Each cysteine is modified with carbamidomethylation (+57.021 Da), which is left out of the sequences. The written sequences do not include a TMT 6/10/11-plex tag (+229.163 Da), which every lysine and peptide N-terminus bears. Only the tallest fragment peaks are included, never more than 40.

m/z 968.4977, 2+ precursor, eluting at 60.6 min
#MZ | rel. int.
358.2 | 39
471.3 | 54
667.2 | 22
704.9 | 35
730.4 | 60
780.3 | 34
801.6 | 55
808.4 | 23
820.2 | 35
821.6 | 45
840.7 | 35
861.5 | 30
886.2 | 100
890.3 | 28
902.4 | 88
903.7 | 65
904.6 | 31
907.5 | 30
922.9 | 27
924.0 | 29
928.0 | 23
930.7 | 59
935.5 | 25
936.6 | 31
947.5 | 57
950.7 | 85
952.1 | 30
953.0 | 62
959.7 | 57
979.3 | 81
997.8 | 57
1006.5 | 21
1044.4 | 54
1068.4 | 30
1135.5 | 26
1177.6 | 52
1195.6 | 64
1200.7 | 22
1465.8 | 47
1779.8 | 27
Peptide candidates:
#1 QLPCYDEAPQEK (90%)
Elemental formula: C79[13C]8H136N18[15N]2O27S
Error: -0.3 ppm
Matched intensity: 24%
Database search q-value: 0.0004
Protein: Maestro heat-like repeat-containing protein family member 1 (MROH1, Q8NDA8)
Order taken from the database: P3-D6, P9-K12
Annotated peaks: y4 730.4 | y6 930.7 | p-H2O^2 959.7 | y5 801.6 | b2 471.3 | y10 1465.8 | b1 358.2 | b7 1135.5 | b6 1006.5

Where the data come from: The sample under study is from Homo sapiens. Conditions of this sample: fraction: 17. For digestion, trypsin was used. Measured on Orbitrap Fusion Lumos (CID). The fragment scans are low resolution (about ±0.5 m/z).